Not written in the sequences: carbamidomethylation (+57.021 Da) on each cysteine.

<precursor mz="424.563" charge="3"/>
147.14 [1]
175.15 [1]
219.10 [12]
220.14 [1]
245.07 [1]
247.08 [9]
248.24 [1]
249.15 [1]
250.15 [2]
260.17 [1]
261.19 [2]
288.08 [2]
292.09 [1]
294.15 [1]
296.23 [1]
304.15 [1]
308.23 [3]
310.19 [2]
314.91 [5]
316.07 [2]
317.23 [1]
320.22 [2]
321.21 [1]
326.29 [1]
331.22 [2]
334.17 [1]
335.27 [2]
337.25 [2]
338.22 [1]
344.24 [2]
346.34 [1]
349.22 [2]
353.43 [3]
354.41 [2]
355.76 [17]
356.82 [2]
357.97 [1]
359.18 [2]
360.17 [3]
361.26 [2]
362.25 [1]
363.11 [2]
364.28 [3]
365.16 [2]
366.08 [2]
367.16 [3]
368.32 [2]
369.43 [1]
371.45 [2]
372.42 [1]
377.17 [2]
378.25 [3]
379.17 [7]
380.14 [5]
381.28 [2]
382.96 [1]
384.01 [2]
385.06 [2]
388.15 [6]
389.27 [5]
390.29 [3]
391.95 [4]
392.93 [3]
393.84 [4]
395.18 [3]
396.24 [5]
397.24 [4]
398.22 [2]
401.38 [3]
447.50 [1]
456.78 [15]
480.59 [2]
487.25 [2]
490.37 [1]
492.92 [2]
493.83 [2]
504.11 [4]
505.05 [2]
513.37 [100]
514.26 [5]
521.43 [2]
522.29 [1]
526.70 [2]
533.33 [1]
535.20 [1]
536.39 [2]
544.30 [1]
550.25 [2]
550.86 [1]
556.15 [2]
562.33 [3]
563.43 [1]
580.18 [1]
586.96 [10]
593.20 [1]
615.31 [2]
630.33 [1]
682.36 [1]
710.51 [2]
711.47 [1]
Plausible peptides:
1. VFISDPTSHIR [99%]
Mods: none
Formula: C57H90N16O17
Calculated monoisotopic mass: 1270.6670 Da
Cleavages seen: 5 of 10
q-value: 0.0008
Order not fixed by the main ion series: S4-D5, P6-H9, I10-R11
Fragment annotation: 219.10 [a2], 247.08 [b2], 288.08 [y2], 355.76 [y6++], 360.17 [b3], 456.78 [y8++], 513.37 [y9++], 562.33 [b5], 563.43 [b5 M+1], 586.96 [y10++]

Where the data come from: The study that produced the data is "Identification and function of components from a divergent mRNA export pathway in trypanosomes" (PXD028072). Sampled organism(s): Trypanosoma cruzi Dm28c. Sample details: strain: Dm28c; treatment: pull-down bait TcSub2. Protease: trypsin. Mass spectrometer used: LTQ Orbitrap XL ETD. Fragment tolerance: 0.5 m/z.